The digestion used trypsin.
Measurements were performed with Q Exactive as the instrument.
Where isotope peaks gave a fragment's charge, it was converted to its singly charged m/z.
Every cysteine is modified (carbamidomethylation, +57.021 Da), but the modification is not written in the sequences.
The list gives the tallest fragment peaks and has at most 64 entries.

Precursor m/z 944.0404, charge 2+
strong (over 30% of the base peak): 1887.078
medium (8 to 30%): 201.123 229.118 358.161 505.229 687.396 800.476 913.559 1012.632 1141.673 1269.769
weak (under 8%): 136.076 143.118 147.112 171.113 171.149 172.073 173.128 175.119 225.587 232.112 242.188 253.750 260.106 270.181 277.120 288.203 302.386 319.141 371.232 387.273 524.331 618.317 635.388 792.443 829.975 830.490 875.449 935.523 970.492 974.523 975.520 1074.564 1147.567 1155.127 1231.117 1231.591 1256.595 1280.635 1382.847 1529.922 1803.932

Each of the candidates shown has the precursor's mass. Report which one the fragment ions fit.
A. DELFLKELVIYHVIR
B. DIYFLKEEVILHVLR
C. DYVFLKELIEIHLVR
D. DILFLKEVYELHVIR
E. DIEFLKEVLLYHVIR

E, which is DIEFLKEVLLYHVIR.

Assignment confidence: very strong
Annotation: Imm-Y (136.076), y1 (175.119), a2 (201.123), b2 (229.118), int(LK) (242.188), int(EF) (277.120), y2 (288.203), b3 (358.161), int(LKE) (371.232), y3 (387.273), b4 (505.229), y4 (524.331), b5 (618.317), y10(2+) (635.388), y5 (687.396), y6 (800.476), y13(2+) (829.975), b7 (875.449), y7 (913.559), parent-NH3(2+) (935.523), b8 (974.523), b8 isotope (975.520), y8 (1012.632), y9 (1141.673), y10 (1269.769), y11 (1382.847), y12 (1529.922), parent (1887.078)